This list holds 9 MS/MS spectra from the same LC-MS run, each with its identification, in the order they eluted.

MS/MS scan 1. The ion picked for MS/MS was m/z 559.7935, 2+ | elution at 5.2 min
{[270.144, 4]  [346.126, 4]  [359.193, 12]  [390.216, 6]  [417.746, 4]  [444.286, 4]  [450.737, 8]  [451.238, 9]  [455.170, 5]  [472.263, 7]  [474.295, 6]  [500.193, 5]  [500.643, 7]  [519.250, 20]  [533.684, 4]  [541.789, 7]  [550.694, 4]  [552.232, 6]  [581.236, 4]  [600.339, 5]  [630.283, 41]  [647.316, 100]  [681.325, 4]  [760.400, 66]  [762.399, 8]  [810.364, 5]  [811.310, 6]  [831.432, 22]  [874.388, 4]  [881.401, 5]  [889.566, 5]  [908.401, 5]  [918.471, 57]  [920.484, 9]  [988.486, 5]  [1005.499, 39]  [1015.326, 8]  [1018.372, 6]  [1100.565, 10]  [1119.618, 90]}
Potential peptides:
  LSSAIQETGGR [99%]
Molecular formula: C45H79N15O18
Monoisotopic mass: 1117.5728 Da
Precursor error: -0.3 ppm
Matched intensity: 62%
Cleavages seen: 7 of 10
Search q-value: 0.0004
Identified fragments: 270.14 (b3-H2O+); 359.19 (b4+); 390.22 (y4+); 450.74 (y9-H2O++); 519.25 (y5+); 600.34 (b6+); 630.28 (y6-NH3+); 647.32 (y6+); 760.40 (y7+); 831.43 (y8+); 918.47 (y9+); 988.49 (y10-NH3+); 1005.50 (y10+)

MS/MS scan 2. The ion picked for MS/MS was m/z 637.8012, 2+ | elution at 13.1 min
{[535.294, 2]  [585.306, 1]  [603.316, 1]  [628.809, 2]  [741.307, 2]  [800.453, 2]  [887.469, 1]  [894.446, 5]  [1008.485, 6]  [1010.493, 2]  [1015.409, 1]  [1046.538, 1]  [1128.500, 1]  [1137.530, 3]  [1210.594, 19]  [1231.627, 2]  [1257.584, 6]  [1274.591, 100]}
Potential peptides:
  HENPFDM[+15.9949]QIK [90%]
Molecular formula: C55H83N15O18S
Monoisotopic mass: 1273.5761 Da
Precursor error: +9.2 ppm
Matched intensity: 76%
Cleavages seen: 6 of 9
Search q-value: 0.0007
Source protein: Ras-related protein Rab-1 (AM587_10017679, W2GLB2)
Protein positions: 4-13
Identified fragments: 535.29 (y4+); 894.45 (y7+); 1008.49 (y8+); 1015.41 (b8+); 1128.50 (b9+); 1137.53 (y9+); 1274.59 (p+)

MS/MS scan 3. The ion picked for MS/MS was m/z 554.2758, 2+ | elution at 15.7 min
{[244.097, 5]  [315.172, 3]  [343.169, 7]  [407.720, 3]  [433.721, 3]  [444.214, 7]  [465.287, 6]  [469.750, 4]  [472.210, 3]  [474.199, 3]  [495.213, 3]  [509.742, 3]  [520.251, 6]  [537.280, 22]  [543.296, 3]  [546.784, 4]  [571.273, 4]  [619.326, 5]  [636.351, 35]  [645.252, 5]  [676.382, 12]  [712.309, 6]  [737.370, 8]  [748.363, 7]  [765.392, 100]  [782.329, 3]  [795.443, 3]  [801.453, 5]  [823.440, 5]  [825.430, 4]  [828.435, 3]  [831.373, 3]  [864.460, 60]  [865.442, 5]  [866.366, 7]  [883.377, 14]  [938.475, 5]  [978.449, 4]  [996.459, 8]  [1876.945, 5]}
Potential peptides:
  GGEVEVNTFR [90%]
Molecular formula: C47H74N14O17
Monoisotopic mass: 1106.5356 Da
Precursor error: +1.3 ppm
Matched intensity: 64%
Cleavages seen: 4 of 9
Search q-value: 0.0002
Identified fragments: 244.10 (b3+); 444.21 (a5+); 472.21 (b5+); 520.25 (y4-NH3+); 537.28 (y4+); 571.27 (b6+); 619.33 (y5-NH3+); 636.35 (y5+); 748.36 (y6-NH3+); 765.39 (y6+); 864.46 (y7+)

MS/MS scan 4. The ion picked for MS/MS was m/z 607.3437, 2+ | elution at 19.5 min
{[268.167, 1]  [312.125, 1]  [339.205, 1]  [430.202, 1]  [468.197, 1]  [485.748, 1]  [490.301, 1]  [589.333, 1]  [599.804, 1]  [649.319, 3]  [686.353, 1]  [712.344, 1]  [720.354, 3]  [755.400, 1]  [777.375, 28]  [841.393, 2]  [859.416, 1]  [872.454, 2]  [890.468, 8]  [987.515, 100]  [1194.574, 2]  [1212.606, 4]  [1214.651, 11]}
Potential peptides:
  LIPLGATTGNEK [90%]
Molecular formula: C53H92N14O18
Monoisotopic mass: 1212.6714 Da
Precursor error: +1.2 ppm
Matched intensity: 82%
Cleavages seen: 5 of 11
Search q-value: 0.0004
Identified fragments: 268.17 (int PLG); 339.21 (int PLGA); 485.75 (y10-NH3++); 649.32 (y6+); 720.35 (y7+); 777.38 (y8+); 872.45 (y9-H2O+); 890.47 (y9+); 987.52 (y10+)

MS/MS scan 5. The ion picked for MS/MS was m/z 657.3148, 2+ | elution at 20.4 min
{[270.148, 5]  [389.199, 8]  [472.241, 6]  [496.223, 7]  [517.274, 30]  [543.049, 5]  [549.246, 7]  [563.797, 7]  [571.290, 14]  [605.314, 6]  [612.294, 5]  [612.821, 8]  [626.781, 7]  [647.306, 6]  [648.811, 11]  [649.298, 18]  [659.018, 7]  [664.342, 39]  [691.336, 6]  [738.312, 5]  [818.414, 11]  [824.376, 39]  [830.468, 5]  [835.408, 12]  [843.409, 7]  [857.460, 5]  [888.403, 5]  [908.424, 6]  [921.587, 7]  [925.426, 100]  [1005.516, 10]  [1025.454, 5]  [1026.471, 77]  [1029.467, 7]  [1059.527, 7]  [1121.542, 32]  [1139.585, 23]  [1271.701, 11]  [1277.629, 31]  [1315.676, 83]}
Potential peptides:
  SSLTTC[+57.0215]FVENR [99%]
Molecular formula: C54H88N16O20S
Monoisotopic mass: 1312.6082 Da
Precursor error: +5.2 ppm
Matched intensity: 52%
Cleavages seen: 6 of 10
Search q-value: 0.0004
Source protein: GTP-binding protein Rheb (AM587_10002013, W2P5Q2)
Protein positions: 20-30
Identified fragments: 270.15 (b3-H2O+); 389.20 (b4+); 472.24 (b5-H2O+); 517.27 (y4+); 647.31 (y5-NH3+); 648.81 (p-NH3++); 664.34 (y5+); 824.38 (y6+); 925.43 (y7+); 1025.45 (b9+); 1026.47 (y8+); 1121.54 (y9-H2O+)

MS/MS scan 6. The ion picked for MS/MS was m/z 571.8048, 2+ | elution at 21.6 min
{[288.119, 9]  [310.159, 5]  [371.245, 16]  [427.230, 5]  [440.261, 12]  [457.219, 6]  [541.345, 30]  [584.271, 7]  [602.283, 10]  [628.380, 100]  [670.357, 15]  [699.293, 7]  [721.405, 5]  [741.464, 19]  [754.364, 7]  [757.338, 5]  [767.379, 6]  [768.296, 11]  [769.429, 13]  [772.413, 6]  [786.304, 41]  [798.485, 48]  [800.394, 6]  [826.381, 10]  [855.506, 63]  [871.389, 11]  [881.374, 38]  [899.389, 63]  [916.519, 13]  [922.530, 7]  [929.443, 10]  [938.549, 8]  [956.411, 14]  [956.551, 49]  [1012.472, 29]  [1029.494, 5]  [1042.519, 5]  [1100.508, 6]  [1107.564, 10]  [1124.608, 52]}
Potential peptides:
  GETGGLSGLPVR [90%]
Molecular formula: C48H83N15O17
Monoisotopic mass: 1141.6091 Da
Precursor error: -12.3 ppm
Matched intensity: 47%
Cleavages seen: 7 of 11
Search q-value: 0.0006
Identified fragments: 288.12 (b3+); 371.25 (y3+); 541.35 (y5+); 584.27 (b7-H2O+); 602.28 (b7+); 628.38 (y6+); 741.46 (y7+); 754.36 (b9-H2O+); 798.49 (y8+); 855.51 (y9+); 938.55 (y10-H2O+); 956.55 (y10+)

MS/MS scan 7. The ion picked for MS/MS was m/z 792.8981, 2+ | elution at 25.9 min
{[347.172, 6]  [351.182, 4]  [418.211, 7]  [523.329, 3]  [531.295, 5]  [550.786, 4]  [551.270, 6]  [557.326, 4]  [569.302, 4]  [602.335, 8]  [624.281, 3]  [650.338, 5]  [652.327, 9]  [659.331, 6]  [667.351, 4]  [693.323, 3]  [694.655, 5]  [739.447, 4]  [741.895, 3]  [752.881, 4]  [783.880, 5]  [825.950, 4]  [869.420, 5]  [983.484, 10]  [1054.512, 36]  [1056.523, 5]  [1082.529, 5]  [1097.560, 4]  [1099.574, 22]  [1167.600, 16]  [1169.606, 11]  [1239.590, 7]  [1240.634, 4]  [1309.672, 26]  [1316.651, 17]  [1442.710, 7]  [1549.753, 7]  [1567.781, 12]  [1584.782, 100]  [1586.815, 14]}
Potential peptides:
  FQAALADYETTVQK [90%]
Molecular formula: C71H109N17O24
Monoisotopic mass: 1583.7831 Da
Precursor error: -0.9 ppm
Matched intensity: 27%
Cleavages seen: 5 of 13
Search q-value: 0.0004
Identified fragments: 347.17 (b3+); 418.21 (b4+); 531.30 (b5+); 602.34 (b6+); 983.48 (y8+); 1054.51 (y9+); 1167.60 (y10+); 1309.67 (y12+)

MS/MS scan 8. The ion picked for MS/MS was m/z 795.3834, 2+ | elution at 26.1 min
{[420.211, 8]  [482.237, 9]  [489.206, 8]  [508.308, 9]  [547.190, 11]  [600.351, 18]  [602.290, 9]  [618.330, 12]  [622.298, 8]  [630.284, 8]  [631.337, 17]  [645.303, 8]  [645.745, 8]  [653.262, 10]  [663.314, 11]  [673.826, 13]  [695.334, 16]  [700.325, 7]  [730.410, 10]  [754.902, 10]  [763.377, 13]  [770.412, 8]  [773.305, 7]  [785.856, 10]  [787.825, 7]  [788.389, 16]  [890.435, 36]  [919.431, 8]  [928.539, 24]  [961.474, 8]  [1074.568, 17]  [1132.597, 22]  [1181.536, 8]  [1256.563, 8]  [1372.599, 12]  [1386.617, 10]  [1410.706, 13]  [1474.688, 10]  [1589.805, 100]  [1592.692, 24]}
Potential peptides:
  AEEEGIAC[+57.0215]VENIAGK [99%]
Molecular formula: C65H108N18O26S
Monoisotopic mass: 1588.7403 Da
Precursor error: +7.5 ppm
Matched intensity: 23%
Cleavages seen: 7 of 14
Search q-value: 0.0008
Identified fragments: 622.30 (y12-NH3++); 631.34 (y6+); 695.33 (y13++); 700.33 (b7+); 730.41 (y7+); 890.44 (y8+); 961.47 (y9+); 1074.57 (y10+); 1386.62 (b13+)

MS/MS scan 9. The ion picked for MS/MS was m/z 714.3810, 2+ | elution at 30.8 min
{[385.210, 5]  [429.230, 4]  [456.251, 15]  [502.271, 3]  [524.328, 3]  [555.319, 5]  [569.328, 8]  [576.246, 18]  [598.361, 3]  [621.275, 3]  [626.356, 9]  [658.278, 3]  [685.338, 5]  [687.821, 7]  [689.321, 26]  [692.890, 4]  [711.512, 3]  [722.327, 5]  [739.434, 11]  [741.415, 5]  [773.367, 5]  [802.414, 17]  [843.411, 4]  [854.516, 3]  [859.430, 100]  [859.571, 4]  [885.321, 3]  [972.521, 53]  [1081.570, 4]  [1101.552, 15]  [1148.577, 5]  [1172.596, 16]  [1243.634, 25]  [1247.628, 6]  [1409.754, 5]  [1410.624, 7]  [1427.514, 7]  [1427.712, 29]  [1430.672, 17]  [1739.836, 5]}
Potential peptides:
  AIAAEIGLLNDDGR [99%]
Molecular formula: C60H102N18O22
Monoisotopic mass: 1426.7416 Da
Precursor error: +4.1 ppm
Matched intensity: 68%
Cleavages seen: 9 of 13
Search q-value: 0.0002
Identified fragments: 385.21 (int IAAE); 456.25 (b5+); 569.33 (b6+); 576.25 (y5+); 598.36 (a7+); 626.36 (b7+); 689.32 (y6+); 739.43 (b8+); 802.41 (y7+); 859.43 (y8+); 972.52 (y9+); 1081.57 (b11+); 1101.55 (y10+); 1172.60 (y11+); 1243.63 (y12+)

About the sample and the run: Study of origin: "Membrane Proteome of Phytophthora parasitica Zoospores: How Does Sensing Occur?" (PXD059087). Source organism: Phytophthora nicotianae. The digesting enzyme was trypsin. Data were collected on timsTOF Pro.